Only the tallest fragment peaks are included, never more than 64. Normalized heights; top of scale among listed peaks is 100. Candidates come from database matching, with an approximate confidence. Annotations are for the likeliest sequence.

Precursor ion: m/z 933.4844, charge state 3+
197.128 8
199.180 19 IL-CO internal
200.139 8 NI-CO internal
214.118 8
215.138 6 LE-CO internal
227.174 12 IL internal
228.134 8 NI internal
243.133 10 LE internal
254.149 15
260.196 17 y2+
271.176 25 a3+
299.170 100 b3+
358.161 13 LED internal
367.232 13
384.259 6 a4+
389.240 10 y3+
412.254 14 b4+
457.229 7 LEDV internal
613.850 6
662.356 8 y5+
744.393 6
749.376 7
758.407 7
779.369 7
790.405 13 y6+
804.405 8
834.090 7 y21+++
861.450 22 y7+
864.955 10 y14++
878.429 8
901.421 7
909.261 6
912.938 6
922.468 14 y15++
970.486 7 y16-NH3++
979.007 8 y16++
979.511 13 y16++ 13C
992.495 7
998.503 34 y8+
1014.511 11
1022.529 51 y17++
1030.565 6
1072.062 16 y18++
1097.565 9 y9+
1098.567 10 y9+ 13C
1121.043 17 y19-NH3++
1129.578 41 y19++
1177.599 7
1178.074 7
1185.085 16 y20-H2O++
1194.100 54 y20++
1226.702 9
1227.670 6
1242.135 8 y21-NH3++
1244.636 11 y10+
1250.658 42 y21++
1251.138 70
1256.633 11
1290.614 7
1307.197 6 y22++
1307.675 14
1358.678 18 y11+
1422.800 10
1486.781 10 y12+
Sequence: ANILEDVSLDELKNFVHAQC(cam)LELK (prob. 0.99)
PTMs: carbamidomethylation on C20; Elemental formula: C123H200N32O40S; Error: -0.2 ppm; Bond coverage: 19 of 23; From protein: Midasin (MDN1, Q9NU22); Location: 2871-2894; Protein's organism: Homo sapiens

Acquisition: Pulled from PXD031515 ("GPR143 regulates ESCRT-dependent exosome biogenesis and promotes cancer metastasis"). Organism(s): Homo sapiens. The mass spectrometer used for acquisition was Q Exactive.